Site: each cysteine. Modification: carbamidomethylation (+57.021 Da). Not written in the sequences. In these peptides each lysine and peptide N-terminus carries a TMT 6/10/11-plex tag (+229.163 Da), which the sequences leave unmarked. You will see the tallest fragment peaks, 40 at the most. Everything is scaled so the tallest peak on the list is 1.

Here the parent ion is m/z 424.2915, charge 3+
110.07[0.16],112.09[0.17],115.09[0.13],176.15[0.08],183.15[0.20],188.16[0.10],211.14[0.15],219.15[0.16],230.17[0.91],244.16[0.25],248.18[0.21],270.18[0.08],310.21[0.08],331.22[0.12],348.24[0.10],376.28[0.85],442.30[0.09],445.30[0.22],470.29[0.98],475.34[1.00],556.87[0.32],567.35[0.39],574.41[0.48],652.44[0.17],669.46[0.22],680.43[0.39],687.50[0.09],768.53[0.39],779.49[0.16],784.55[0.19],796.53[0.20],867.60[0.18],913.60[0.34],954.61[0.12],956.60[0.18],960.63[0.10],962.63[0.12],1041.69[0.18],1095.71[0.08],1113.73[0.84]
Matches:
1. TRPLVVK - 99%
Modifications: only the fixed ones
Formula: C53[13C]8H109N13[15N]2O13
Error: -0.9 ppm
Intensity explained: 63%
Cleavages seen: 6 of 6
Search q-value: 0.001
Protein's organism: Homo sapiens
Precursor neutral mass: 1269.853 Da
Order not shown by the fragments: none
Ions assigned:
m/z 112.09: imm(R-NH3)
m/z 183.15: internal PL-CO
m/z 211.14: internal PL
m/z 230.17: whole tag
m/z 244.16: b2++
m/z 310.21: internal PLV
m/z 331.22: b1
m/z 376.28: y1
m/z 470.29: b2-NH3
m/z 475.34: y2
m/z 567.35: b3-NH3
m/z 574.41: y3
m/z 680.43: b4-NH3
m/z 687.50: y4
m/z 768.53: a5
m/z 779.49: b5-NH3
m/z 784.55: y5
m/z 796.53: b5

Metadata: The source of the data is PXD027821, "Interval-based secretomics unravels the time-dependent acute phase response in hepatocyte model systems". Source species: Homo sapiens. Sample details: material: secretome (cell culture supernatant). Proteolysis: trypsin. The instrument was Q Exactive.